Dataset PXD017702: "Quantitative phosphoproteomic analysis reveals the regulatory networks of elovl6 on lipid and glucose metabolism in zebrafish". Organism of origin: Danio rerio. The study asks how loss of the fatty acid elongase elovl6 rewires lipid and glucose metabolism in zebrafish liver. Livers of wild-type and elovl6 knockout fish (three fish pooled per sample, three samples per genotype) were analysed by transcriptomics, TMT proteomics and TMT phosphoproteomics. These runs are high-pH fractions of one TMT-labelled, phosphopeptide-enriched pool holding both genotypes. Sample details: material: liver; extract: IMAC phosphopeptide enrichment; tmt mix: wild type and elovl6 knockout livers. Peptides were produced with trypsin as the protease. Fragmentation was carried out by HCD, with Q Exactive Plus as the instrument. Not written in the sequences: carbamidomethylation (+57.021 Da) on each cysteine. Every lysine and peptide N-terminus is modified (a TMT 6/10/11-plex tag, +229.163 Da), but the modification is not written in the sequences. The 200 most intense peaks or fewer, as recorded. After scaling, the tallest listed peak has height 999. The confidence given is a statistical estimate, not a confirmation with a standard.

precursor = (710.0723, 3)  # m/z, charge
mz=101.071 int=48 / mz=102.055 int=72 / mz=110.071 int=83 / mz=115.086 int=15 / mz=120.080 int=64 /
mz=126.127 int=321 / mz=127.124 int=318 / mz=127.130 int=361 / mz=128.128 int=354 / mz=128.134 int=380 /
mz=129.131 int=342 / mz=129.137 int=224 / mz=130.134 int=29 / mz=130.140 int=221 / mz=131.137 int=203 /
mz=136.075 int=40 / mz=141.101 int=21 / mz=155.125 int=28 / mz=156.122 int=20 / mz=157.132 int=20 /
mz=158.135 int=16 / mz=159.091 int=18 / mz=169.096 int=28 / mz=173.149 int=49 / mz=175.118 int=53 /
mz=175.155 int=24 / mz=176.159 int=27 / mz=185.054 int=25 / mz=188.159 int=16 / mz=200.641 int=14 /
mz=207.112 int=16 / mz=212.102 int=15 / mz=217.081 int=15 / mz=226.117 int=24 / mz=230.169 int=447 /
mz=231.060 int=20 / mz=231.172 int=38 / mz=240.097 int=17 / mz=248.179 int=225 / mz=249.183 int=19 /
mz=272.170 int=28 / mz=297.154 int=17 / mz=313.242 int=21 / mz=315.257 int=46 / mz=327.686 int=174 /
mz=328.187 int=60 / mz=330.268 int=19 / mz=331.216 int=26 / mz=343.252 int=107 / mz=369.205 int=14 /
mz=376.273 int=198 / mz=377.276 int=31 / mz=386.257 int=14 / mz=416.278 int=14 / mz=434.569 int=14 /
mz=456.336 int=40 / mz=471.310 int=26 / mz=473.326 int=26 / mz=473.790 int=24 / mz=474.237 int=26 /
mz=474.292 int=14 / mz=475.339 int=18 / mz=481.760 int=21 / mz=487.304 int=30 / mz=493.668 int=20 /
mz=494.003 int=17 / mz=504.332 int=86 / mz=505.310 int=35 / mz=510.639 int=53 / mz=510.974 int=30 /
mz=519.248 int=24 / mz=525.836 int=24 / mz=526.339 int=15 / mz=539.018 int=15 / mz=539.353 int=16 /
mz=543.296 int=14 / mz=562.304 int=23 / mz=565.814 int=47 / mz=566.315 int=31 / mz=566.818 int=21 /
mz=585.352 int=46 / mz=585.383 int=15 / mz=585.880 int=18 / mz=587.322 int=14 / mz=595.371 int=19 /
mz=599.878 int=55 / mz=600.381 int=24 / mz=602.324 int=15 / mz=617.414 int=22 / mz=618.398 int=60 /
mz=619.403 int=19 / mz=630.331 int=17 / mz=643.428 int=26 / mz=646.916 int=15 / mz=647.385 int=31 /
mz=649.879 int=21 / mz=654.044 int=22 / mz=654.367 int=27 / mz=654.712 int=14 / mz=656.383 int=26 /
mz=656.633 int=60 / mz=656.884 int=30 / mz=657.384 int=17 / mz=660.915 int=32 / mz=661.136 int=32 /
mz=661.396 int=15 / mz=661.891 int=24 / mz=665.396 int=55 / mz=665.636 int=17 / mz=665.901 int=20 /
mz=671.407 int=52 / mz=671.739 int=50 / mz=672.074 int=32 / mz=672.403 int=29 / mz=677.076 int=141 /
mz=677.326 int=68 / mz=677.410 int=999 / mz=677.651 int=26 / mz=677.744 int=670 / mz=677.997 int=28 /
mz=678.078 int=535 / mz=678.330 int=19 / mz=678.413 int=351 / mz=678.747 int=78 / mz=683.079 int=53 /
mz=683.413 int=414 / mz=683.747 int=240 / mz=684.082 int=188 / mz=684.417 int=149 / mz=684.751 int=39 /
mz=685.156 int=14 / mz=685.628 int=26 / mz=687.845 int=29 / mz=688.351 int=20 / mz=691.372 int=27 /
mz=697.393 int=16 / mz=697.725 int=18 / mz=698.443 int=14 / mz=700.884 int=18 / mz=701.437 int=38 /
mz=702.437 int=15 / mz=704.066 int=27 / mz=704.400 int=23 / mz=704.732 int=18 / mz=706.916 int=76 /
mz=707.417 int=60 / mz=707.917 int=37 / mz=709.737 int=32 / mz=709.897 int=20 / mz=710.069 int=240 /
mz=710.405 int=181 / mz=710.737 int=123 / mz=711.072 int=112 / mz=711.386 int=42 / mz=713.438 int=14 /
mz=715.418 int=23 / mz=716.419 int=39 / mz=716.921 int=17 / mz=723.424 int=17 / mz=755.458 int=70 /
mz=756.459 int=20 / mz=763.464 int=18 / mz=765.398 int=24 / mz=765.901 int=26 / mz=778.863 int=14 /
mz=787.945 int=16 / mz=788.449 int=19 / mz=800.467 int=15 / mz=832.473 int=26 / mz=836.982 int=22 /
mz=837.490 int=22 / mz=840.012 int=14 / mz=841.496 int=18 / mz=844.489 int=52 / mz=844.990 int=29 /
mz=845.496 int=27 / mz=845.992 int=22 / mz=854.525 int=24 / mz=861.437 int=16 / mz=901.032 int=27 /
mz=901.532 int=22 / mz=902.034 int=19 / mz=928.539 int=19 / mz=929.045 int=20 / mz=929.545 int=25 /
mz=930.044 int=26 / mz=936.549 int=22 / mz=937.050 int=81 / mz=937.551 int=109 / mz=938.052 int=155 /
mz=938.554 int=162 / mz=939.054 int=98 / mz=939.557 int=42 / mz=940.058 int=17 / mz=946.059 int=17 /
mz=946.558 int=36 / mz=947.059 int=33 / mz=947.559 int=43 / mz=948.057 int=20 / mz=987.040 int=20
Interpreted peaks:
y1 376.27
y2 505.31
y3 618.40
b1 343.25
b2 456.34
b4 713.44
b5 841.50
b6++ 599.88
b7++ 665.40
y2-H2O 487.30
y4-H3PO4 701.44
y5-H3PO4 832.47
y6-H3PO4++ 595.37
y8-H3PO4++ 723.42
y9-H3PO4++ 787.95
y10-H3PO4++ 844.49
b7-NH3++ 656.88
b8-H3PO4++ 706.92
b9-H3PO4++ 763.46
a1 315.26
parent-H3PO4+++ 677.41
parent-H2O+++ 704.07
parent+++ 710.07
immonium Q 101.07
immonium E 102.06
whole tag 230.17
reporter ion 126.13
reporter ion 127.12
reporter ion 127.13
reporter ion 128.13
reporter ion 128.13
reporter ion 129.13
reporter ion 129.14
reporter ion 130.13
reporter ion 130.14
reporter ion 131.14
whole tag 13C 231.17
y1 13C 377.28
b6++ 13C 600.38
y3 13C 619.40
b7-NH3++ 13C 657.38
b7++ 13C 665.90
parent-H3PO4+++ 13C 677.74
parent-H3PO4+++ 13C2 678.08
parent-H3PO4+++ 13C3 678.41
y4-H3PO4 13C 702.44
parent-H2O+++ 13C 704.40
parent-H2O+++ 13C2 704.73
b8-H3PO4++ 13C 707.42
b8-H3PO4++ 13C2 707.92
parent+++ 13C 710.41
parent+++ 13C2 710.74
parent+++ 13C3 711.07
y9-H3PO4++ 13C 788.45
y10-H3PO4++ 13C 844.99
y10-H3PO4++ 13C2 845.50
y10-H3PO4++ 13C3 845.99
Plausible peptides:
  ILEQQKMT(ph)LEK - 0.99
Elemental formula: C83[13C]12H166N18[15N]3O28PS
Precursor error: -1.5 ppm
Share of listed intensity explained: 58%
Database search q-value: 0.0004
From protein: Septin-7 (septin7b, Q4V8R9)
Taxon: Danio rerio
Observed mass: 2127.195 Da
Order not shown by the fragments: E3-Q4